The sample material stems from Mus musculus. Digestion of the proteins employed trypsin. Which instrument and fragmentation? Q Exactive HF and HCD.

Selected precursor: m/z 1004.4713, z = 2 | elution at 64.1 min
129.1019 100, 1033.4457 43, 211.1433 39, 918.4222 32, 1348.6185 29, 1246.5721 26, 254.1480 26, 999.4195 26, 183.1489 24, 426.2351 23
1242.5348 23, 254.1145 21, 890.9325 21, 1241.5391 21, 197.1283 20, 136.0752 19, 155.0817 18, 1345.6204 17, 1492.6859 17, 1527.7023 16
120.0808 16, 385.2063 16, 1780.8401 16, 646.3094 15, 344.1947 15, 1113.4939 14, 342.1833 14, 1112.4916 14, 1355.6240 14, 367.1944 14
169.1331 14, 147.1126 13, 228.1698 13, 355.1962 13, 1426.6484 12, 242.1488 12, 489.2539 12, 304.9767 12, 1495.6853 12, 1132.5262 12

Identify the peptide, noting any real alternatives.
- SSPLMFVNVN[Deamidated]GSQGQNEAK, secure

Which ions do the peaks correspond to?
120.08 immonium F; 129.10 y1-H2O; 147.11 y1; 254.11 b3-H2O; 342.18 internal PLM; 367.19 b4-H2O; 385.21 b4; 489.25 internal PLMF; 646.31 y6; 918.42 y9; 1033.45 y10; 1132.53 y11; 1246.57 y12; 1345.62 y13; 1492.69 y14

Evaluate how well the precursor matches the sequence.
Compared with the calculated m/z (1004.4757), the error amounts to -4.3 ppm.

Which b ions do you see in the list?
b4.

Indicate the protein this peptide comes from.
Serine/threonine-protein kinase ATR (Atr, Q9JKK8), residues 78 to 96.